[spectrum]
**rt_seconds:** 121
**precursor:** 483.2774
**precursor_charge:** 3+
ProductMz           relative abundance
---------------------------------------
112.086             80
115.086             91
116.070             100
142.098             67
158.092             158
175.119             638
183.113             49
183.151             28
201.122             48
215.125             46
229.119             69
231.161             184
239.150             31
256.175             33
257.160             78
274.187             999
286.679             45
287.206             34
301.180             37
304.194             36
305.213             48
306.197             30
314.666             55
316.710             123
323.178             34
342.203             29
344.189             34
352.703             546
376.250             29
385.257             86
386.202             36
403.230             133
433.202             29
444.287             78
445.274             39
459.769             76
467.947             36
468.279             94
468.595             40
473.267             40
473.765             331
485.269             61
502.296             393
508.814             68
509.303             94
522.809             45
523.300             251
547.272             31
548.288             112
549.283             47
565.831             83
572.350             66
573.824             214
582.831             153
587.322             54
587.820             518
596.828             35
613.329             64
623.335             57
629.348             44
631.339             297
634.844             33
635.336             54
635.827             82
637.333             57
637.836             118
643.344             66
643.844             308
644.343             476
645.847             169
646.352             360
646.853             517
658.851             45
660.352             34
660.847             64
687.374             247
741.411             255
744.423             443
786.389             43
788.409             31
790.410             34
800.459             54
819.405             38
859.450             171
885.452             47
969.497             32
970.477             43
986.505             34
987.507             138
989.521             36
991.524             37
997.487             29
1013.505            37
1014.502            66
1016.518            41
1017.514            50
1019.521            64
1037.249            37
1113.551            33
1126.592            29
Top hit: [TMTpro]-RQDLEVEVR
Chance of being right: 0.99
Other possibilities: none close
Monoisotopic mass: 1446.8115 Da
Error: -0.8 ppm
Explained intensity: 53%
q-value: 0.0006
Protein: Extended synaptotagmin-2 (ESYT2, A0FGR8)
Protein's organism: Homo sapiens
Precursor neutral mass: 1446.810 Da
Interpreted peaks: 274.187 = y2+, 175.119 = y1+, 352.703 = b3++, 587.820 = b7++, 744.423 = y6+, 502.296 = y4+, 473.765 = b5++, 631.339 = y5+, 523.300 = b6++, 687.374 = b3-NH3+, 231.161 = b1++, 859.450 = y7+, 158.092 = y1-NH3+, 987.507 = y8+, 403.230 = y3+, 112.086 = Imm-R-NH3, 257.160 = y2-NH3+, 229.119 = int(DL), 572.350 = b2-NH3+, 613.329 = y5-H2O+, 485.269 = y4-NH3+, 800.459 = b4-NH3+, 201.122 = int(DL-CO), 305.213 = intact tag, 286.679 = b2-NH3++, 970.477 = y8-NH3+, 386.202 = y3-NH3+, 344.189 = b3-NH3++, 256.175 = y2-H2O+, 969.497 = y8-H2O+, 342.203 = int(LEV)

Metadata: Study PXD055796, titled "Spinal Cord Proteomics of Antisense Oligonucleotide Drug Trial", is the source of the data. The biological source of the sample is Homo sapiens. Post-mortem spinal cord tissue from C9orf72 ALS patients treated with the antisense oligonucleotide BIIB078, untreated C9orf72 ALS cases and controls was profiled by global proteomics to assess target engagement and proteome changes. Samples were TMT-multiplexed in two batches, each fractionated offline by high-pH reversed-phase chromatography. Peptides were produced with trypsin as the protease. Instrument: Orbitrap Astral (fragmentation by HCD).